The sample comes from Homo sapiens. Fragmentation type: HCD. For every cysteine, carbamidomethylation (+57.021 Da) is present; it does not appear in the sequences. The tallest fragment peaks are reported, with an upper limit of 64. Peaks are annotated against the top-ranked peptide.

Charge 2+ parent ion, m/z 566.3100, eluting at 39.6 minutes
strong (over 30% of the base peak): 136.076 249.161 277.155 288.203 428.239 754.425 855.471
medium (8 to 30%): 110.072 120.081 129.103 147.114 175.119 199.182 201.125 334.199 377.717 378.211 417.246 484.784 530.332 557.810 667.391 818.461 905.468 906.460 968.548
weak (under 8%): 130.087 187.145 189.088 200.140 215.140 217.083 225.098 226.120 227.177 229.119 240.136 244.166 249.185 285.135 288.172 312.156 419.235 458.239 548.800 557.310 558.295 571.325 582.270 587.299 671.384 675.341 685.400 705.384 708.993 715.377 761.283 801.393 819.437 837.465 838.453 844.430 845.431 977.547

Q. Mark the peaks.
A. y1 175.12, y2 288.20, y3 417.25, y4 530.33, y5 667.39, y5 2+ 334.20, y6 754.43, y6 2+ 377.72, y7 855.47, y7 2+ 428.24, y8 968.55, y8 2+ 484.78, b2 277.16, b6 715.38, b7 844.43, y7-H2O 837.47, y7-NH3 838.45, y7-H2O 2+ 419.24, a2 249.16, prec-H2O 2+ 557.31, internal-LT-CO 187.15, internal-TS 189.09, internal-LT 215.14, internal-SH 225.10, imm. H 110.07, imm. Y 136.08, prec-H2O 2+ 13C 557.81

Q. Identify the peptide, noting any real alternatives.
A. YLTSHLEIR (90%)